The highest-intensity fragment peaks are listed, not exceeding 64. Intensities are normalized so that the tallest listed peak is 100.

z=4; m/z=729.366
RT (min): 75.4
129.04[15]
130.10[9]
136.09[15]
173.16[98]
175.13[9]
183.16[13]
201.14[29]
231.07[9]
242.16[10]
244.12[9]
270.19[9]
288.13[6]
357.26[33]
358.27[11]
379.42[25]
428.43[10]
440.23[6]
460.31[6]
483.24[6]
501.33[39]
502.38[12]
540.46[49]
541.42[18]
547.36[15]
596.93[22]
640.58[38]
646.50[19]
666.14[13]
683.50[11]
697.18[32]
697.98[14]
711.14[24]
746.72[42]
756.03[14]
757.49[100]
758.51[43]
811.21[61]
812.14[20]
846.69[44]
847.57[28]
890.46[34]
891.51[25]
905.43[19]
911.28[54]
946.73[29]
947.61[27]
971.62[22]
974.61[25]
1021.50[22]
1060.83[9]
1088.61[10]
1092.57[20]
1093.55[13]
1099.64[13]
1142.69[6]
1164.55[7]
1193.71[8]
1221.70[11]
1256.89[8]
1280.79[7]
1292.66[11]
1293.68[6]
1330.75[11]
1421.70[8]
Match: GALWILGEYCSTKEDIQSVM(ox)TEIRR
Confidence: 99%
PTMs: oxidation on M20; Intensity explained: 18%; Bonds covered: 10 of 24; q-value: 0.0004; Source protein: Coatomer subunit beta (COPB1, P53618); Species: Homo sapiens; Observed mass: 2913.435 Da
Annotated peaks:
m/z 175.13: y1
m/z 746.72: y12++
m/z 811.21: y13++
m/z 905.43: y15++
m/z 129.04: b2
m/z 242.16: b3
m/z 428.43: b4
m/z 1193.71: b11
m/z 890.46: b16++
m/z 1292.66: b23++
m/z 1088.61: b10-H2O
m/z 683.50: a7
m/z 136.09: imm. Y

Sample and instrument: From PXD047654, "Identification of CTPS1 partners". The sample was prepared from Homo sapiens. Proteolytic enzyme: trypsin. Data were collected with HCD fragmentation on Orbitrap Fusion. Expect fragment mass errors of up to 0.5 m/z.